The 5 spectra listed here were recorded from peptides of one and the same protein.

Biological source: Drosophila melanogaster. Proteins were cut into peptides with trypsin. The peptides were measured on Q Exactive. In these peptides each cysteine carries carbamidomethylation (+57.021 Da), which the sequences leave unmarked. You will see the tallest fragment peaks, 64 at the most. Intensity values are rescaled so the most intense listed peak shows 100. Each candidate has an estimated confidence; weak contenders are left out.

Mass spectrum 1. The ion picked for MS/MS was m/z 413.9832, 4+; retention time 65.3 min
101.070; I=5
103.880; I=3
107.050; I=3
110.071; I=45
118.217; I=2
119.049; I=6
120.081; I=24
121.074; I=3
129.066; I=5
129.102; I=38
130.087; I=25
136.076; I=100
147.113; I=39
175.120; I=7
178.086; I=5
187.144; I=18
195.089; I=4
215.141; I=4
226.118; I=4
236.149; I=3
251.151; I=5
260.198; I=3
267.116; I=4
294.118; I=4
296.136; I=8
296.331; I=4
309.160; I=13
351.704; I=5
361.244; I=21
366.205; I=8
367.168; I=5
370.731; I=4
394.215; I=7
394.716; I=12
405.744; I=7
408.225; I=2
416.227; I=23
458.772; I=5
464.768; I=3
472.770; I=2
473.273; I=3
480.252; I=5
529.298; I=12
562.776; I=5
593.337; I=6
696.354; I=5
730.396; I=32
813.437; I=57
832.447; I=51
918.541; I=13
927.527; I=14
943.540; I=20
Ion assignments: 101.07 -> Imm-Q, 110.07 -> Imm-H, 129.10 -> y1-H2O, 130.09 -> y1-NH3, 136.08 -> Imm-Y, 147.11 -> y1, 187.14 -> int TL-CO, 195.09 -> int GH, 215.14 -> int TL, 236.15 -> y4-H2O^2+, 251.15 -> int IH, 260.20 -> y2, 296.14 -> b3, 361.24 -> y3, 367.17 -> b4, 416.23 -> b8^2+, 472.77 -> b9^2+, 480.25 -> b5, 529.30 -> y5-NH3, 593.34 -> b6, 730.40 -> b7, 813.44 -> b8-H2O
Peptide call: TGHALIHTLYGQTLK
How sure: high, 99%
Also possible: none in contention

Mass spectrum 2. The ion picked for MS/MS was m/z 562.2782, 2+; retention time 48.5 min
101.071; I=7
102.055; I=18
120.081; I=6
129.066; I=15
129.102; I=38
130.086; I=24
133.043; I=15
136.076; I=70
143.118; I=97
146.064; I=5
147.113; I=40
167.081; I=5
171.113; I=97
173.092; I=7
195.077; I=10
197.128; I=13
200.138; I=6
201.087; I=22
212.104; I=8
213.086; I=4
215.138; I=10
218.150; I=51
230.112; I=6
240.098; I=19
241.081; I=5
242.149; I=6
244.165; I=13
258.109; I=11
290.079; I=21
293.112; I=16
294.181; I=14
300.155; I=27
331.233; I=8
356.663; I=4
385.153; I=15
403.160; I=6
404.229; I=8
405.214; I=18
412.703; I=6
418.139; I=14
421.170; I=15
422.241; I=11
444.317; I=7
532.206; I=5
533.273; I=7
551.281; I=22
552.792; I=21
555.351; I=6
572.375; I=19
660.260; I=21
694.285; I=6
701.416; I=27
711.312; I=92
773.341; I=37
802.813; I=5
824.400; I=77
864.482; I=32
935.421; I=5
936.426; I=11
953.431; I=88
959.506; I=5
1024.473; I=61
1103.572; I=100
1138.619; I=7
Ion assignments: 101.07 -> Imm-Q, 102.06 -> Imm-E, 120.08 -> Imm-F, 129.10 -> y1-H2O, 130.09 -> y1-NH3, 133.04 -> Imm-C(cam), 143.12 -> a2, 147.11 -> y1, 171.11 -> b2, 173.09 -> int AE-CO, 201.09 -> int AE, 290.08 -> int CE, 294.18 -> y2, 300.16 -> b3, 404.23 -> y3-H2O, 405.21 -> y3-NH3, 412.70 -> y6^2+, 418.14 -> int CEQ, 422.24 -> y3, 532.21 -> int ELCE, 533.27 -> y4-H2O, 551.28 -> y4, 694.29 -> y5-NH3, 711.31 -> y5, 824.40 -> y6, 935.42 -> y7-H2O, 953.43 -> y7, 1024.47 -> y8
Peptide call: VAELCEQFK
How sure: high, 99%
Also possible: none in contention
Looks chimeric with: QEYEQLIAK [z=2] - 218.15 -> y2, 258.11 -> b2, 331.23 -> y3, 421.17 -> b3, 444.32 -> y4, 572.38 -> y5, 701.42 -> y6, 864.48 -> y7

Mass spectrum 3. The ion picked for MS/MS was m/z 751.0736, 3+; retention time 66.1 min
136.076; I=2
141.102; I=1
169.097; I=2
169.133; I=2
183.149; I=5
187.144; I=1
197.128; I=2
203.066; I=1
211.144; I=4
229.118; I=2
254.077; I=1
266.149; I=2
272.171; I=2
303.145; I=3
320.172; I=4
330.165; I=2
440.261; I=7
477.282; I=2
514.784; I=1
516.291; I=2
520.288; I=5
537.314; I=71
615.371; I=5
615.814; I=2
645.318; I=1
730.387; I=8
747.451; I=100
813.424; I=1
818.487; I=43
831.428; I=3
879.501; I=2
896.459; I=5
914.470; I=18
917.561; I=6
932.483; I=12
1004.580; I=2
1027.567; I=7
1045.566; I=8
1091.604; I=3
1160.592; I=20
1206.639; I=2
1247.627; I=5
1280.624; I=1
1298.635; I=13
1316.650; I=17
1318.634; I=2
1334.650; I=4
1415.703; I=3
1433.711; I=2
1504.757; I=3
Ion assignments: 136.08 -> Imm-Y, 141.10 -> int AP-CO, 169.10 -> int AP, 169.13 -> int PV-CO, 183.15 -> int PI-CO, 197.13 -> int PV, 203.07 -> int DS, 211.14 -> int PI, 229.12 -> int LD, 266.15 -> int PPA, 272.17 -> y2, 303.15 -> b2-NH3, 320.17 -> b2, 330.17 -> int TLD, 440.26 -> y4, 516.29 -> b4, 520.29 -> y5-NH3, 537.31 -> y5, 730.39 -> b6, 747.45 -> y7, 813.42 -> b7-H2O, 818.49 -> y8, 831.43 -> b7, 914.47 -> b8-H2O, 917.56 -> y9, 932.48 -> b8, 1004.58 -> y10, 1027.57 -> b9-H2O, 1045.57 -> b9, 1160.59 -> b10, 1206.64 -> y12, 1247.63 -> b11, 1316.65 -> b12-H2O, 1334.65 -> b12, 1415.70 -> b13-H2O, 1433.71 -> b13, 1504.76 -> b14
Peptide call: YRPVVDTTLDSSVAPIPPAPR
How sure: high, 99%
Also possible: none in contention

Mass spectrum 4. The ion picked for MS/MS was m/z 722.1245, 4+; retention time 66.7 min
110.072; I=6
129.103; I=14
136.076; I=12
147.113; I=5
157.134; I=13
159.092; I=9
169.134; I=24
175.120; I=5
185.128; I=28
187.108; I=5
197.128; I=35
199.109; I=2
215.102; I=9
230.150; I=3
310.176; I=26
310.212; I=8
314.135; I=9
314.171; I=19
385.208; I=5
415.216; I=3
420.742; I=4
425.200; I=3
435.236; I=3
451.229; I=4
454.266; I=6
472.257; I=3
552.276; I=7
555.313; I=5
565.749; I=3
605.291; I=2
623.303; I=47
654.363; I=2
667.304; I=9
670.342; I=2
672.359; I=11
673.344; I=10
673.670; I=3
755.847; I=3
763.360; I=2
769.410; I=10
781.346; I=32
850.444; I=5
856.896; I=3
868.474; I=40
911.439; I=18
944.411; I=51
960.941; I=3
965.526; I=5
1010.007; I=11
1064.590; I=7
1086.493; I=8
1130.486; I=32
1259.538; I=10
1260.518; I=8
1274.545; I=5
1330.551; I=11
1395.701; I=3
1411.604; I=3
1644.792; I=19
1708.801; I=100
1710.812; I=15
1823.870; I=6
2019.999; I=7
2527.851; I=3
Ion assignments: 110.07 -> Imm-H, 129.10 -> y1-H2O, 136.08 -> Imm-Y, 147.11 -> y1, 169.13 -> int PV-CO, 187.11 -> a2, 197.13 -> int PV, 199.11 -> int PT, 215.10 -> b2, 230.15 -> int TK, 310.18 -> y2, 310.21 -> int PVL, 314.14 -> int PTD, 314.17 -> b3, 385.21 -> b7^2+, 415.22 -> b4, 425.20 -> y3, 435.24 -> int PTVH, 454.27 -> int KEPV, 605.29 -> y5-H2O, 623.30 -> y5, 672.36 -> b6, 673.34 -> y18^3+, 755.85 -> y13^2+, 769.41 -> b7, 850.44 -> y8, 868.47 -> b8, 911.44 -> y16^2+, 965.53 -> b9, 1010.01 -> b18-NH3^2+, 1064.59 -> b10, 1411.60 -> y12, 1644.79 -> y15-CH4SO, 1708.80 -> y15
Peptide call: VDVTKEPVPVLPTVHYNM[Oxidation]GGIPTDYK
How sure: high, 99%
Also possible: none in contention
Looks chimeric with: IAEWYNDTFER [z=2] - 175.12 -> y1, 185.13 -> b2, 451.23 -> y3, 552.28 -> y4, 667.30 -> y5, 781.35 -> y6, 944.41 -> y7, 1130.49 -> y8, 1259.54 -> y9

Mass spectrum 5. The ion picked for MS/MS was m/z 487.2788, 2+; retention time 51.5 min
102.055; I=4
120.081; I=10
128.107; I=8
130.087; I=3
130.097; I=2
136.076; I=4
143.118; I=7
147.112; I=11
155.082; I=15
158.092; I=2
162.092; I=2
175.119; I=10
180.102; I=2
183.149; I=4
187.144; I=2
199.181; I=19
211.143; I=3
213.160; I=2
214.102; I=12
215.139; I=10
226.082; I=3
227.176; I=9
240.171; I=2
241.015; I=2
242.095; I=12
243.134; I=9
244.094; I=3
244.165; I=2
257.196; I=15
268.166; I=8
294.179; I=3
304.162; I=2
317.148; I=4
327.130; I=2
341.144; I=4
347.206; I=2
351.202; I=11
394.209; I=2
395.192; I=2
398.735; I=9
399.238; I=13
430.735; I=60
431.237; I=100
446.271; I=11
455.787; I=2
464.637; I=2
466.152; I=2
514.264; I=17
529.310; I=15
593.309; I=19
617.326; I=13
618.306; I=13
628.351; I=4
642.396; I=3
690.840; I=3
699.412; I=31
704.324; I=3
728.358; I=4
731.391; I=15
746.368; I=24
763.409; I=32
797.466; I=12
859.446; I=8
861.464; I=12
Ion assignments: 158.09 -> y1-NH3, 175.12 -> y1, 183.15 -> a2, 211.14 -> b2, 240.17 -> a3, 268.17 -> b3, 347.21 -> y3, 398.74 -> y8-CH4SO^2+, 430.74 -> y8^2+, 446.27 -> y4, 514.26 -> int PGIM[Oxidation]V, 529.31 -> y5-CH4SO, 593.31 -> y5, 642.40 -> y6-CH4SO, 699.41 -> y7-CH4SO, 763.41 -> y7
Peptide call: LPGIM[Oxidation]VTAR
How sure: high, 99%
Also possible: none in contention

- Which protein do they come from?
  Succinate dehydrogenase [ubiquinone] flavoprotein subunit, mitochondrial (SdhAL, Q8SX97).

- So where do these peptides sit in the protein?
  TGHALIHTLYGQTLK (181-195), LPGIMVTAR (367-375), VDVTKEPVPVLPTVHYNMGGIPTDYK (380-405), VAELCEQFK (527-535), YRPVVDTTLDSSVAPIPPAPR (629-649).

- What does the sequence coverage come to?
  80 of 651 residues; coverage 12%.